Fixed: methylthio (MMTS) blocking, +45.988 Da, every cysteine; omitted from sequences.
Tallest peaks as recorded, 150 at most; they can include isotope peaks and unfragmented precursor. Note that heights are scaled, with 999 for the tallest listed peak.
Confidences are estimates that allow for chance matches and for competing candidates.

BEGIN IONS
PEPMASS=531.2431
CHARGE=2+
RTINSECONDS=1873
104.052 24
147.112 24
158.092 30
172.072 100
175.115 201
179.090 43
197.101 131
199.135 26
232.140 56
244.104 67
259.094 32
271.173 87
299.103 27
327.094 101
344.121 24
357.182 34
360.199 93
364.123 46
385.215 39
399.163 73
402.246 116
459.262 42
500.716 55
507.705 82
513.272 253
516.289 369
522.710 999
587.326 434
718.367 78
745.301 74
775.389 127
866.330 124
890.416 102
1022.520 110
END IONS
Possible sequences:
1) GNDGMAGVQGR (very high)
PTMs: none
Chemical formula: C40H68N16O16S
Calculated monoisotopic mass: 1060.4720 Da
Explained intensity: 36%
Backbone bonds with an ion: 7 of 10
Species: Heligmosomoides polygyrus
Precursor neutral mass: 1060.472 Da
Explained peaks:
| m/z | ion |
|---|---|
| 232.14 | y2 |
| 360.20 | y3 |
| 516.29 | y5 |
| 587.33 | y6 |
| 718.37 | y7 |
| 775.39 | y8 |
| 890.42 | y9 |
| 172.07 | b2 |
| 344.12 | b4 |
| 158.09 | y1-NH3 |
| 327.09 | b4-NH3 |
| 104.05 | Imm-M |

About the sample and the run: The sample was sourced from Heligmosomoides polygyrus bakeri. Conditions of this sample: material: excretory-secretory products; time: L4 stage (6 days post infection). Digest: trypsin. Spectra were acquired on LTQ Orbitrap Elite.